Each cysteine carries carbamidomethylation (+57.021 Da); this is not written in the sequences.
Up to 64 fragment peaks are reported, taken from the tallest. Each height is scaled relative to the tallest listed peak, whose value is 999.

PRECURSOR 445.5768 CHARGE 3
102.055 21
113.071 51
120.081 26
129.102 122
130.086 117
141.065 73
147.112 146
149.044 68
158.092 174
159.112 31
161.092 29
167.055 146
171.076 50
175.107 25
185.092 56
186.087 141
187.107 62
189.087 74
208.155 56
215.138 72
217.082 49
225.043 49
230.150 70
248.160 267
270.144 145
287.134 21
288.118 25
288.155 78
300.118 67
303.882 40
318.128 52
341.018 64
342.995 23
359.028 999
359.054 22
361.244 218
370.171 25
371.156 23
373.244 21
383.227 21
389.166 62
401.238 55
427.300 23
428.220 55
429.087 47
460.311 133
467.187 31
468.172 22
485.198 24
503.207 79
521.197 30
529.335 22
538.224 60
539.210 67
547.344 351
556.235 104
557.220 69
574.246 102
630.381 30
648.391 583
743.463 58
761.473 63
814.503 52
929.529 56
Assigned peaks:
ion	m/z
y1	147.11
y2	248.16
y3	361.24
y4	460.31
y5	547.34
y6	648.39
y7	761.47
b2	186.09
b3	287.13
b5	503.21
b6	574.25
y1-H2O	129.10
y1-NH3	130.09
y2-H2O	230.15
y5-H2O	529.34
y6-H2O	630.38
y7-H2O	743.46
y8-H2O	814.50
y9-H2O	929.53
b4-H2O	370.17
b4-NH3	371.16
b5-H2O	485.20
b6-H2O	556.24
b6-NH3	557.22
a2	158.09
int. SV-CO	159.11
int. TS-CO	161.09
int. TS-H2O	171.08
int. SV	187.11
int. TS	189.09
int. LT	215.14
int. TD	217.08
int. TSV-H2O	270.14
int. TDA	288.12
int. TSV	288.16
int. TTD-H2O	300.12
int. TTD	318.13
int. ATTD	389.17
int. LTSV	401.24
Sequence: NATTDALTSVLTK [high]
Calculated mass: 1333.7089 Da
Backbone bonds with an ion: 10 of 12
Protein's organism: Homo sapiens
Neutral mass: 1333.709 Da

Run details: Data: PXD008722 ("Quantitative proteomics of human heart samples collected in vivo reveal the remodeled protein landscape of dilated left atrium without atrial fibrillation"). The sample analysed here came from Homo sapiens. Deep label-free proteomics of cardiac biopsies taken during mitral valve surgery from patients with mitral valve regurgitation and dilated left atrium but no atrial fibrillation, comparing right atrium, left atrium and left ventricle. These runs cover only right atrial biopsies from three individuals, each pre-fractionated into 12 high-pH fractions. Proteins were digested with trypsin. Instrument used: Q Exactive. Fragmentation used: HCD.